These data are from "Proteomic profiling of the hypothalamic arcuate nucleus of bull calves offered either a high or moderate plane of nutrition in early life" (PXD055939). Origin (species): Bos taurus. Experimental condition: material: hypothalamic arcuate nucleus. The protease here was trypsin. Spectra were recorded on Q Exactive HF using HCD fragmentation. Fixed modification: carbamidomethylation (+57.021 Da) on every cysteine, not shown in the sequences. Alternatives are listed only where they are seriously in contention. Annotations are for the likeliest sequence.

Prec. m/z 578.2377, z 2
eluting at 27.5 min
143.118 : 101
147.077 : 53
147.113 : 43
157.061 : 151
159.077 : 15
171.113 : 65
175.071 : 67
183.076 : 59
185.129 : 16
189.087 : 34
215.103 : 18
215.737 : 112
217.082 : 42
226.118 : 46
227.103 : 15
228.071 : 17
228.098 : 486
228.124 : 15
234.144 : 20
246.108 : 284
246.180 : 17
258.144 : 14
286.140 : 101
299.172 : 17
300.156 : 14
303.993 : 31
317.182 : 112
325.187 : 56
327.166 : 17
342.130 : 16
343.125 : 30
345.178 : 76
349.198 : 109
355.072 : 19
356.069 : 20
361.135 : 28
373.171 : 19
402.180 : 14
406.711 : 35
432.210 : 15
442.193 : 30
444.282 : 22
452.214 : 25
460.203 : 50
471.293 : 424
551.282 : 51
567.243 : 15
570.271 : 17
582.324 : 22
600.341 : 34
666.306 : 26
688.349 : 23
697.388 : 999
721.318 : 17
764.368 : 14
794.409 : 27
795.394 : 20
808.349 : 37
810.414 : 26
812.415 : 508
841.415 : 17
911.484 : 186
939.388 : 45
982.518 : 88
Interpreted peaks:
  939.388 y8
  147.113 y1
  217.082 b2
  808.349 y7
  189.087 a2
  721.318 y6
  258.144 y2-H2O
Top candidate: SEMSCIDGEK (0.90)
Modifications: only the fixed ones | Molecular formula: C44H74N12O20S2 | Bond coverage: 4 of 9 | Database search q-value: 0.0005 | Source protein: Sorbin and SH3 domain containing 1 (SORBS1, A0A3Q1LRD5) | Protein positions: 272-281 | Neutral mass: 1154.461 Da | Residues whose order the peaks leave open: S1-E2, C5-E9
Another precursor seems to contribute: SSAVDPEPQVK (2+), giving b2 175.071, b3 246.108, y2 246.180, b4 345.178, b5 460.203, y4 471.293, y6 697.388, y7 812.415, y8 911.484, y9 982.518